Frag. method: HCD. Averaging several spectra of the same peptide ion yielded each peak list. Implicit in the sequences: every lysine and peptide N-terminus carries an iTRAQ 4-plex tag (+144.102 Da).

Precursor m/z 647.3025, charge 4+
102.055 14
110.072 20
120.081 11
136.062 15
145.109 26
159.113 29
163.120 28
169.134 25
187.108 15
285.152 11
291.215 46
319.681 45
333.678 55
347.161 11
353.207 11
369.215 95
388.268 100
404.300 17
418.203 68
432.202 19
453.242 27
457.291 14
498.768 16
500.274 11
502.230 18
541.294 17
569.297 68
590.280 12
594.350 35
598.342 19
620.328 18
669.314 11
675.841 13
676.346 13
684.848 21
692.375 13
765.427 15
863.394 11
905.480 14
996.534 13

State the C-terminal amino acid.
Lysine, written K.

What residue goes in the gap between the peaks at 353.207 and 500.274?
It works out to 147.067, which fits phenylalanine (F) (residue mass 147.068).

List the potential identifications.
  HAFS(+79.97)PVASVESASGETLHS(+79.97)PK 0.99

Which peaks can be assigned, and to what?
y1 (291.215), y2 (388.268), y9 2+ (590.280), y11 2+ (669.314), b2 (353.207), b3 (500.274), b6 (863.394), b6 2+ (432.202), y3-H3PO4 (457.291), y4-H3PO4 (594.350), y9-H3PO4 2+ (541.294), y11-H3PO4 2+ (620.328), y12-H3PO4 2+ (684.848), b4-H3PO4 (569.297), b4-H3PO4 2+ (285.152), b5-H3PO4 2+ (333.678), b8-H2O 2+ (502.230), internal-SV-CO (159.113), internal-SV (187.108), imm. E (102.055), imm. H (110.072), imm. F (120.081), intact tag (145.109)

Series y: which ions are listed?
y1, y2, y9 and y11.

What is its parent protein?
Alpha-2-HS-glycoprotein (Ahsg, P29699), residues 302 to 322.

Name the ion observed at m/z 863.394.
m/z 863.394 is identified as b6, representing the first 6 residues (HAFSPV), charge 1+.

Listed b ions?
b2, b3 and b6.